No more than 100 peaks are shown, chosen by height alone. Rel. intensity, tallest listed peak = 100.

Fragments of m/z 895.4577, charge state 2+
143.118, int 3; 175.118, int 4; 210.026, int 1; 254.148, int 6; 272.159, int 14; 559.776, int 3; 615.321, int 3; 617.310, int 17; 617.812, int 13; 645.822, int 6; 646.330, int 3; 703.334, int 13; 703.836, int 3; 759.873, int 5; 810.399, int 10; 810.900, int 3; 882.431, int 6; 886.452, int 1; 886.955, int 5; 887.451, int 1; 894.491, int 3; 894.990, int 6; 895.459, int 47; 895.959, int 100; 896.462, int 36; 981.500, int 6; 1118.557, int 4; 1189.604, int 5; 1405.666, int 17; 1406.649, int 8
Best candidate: GITIN(+0.98)TAHVEYNSTIR - 98%
Elemental formula: C77H124N22O27
Calculated mass: 1788.9006 Da
Explained intensity: 84%
Protein: Elongation factor Tu-A (tufA, Q88QP8)
Neutral mass: 1788.901 Da
Explained peaks: 175.118: y1, 882.431: y7, 981.500: y8, 1118.557: y9, 559.776: y9^2, 1189.604: y10, 645.822: y11^2, 1405.666: y12, 703.334: y12^2, 759.873: y13^2, 810.399: y14^2, 272.159: b3, 254.148: b3-H2O, 143.118: a2, 886.452: prec-H2O^2, 886.955: prec-NH3^2, 895.459: prec^2, 703.836: y12^2 13C, 810.900: y14^2 13C, 887.451: prec-NH3^2 13C, 895.959: prec^2 13C, 896.462: prec^2 13C2

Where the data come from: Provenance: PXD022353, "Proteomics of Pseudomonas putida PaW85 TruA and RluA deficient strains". This sample is of Pseudomonas putida KT2440 origin. Conditions of this sample: strain: PaW85 (KT2440 isogenic); material: whole cells; genotype: rluA deletion; medium: M9 glucose + casamino acids; time: mid-log phase. Enzyme used for proteolysis: trypsin. Instrument = LTQ Orbitrap XL.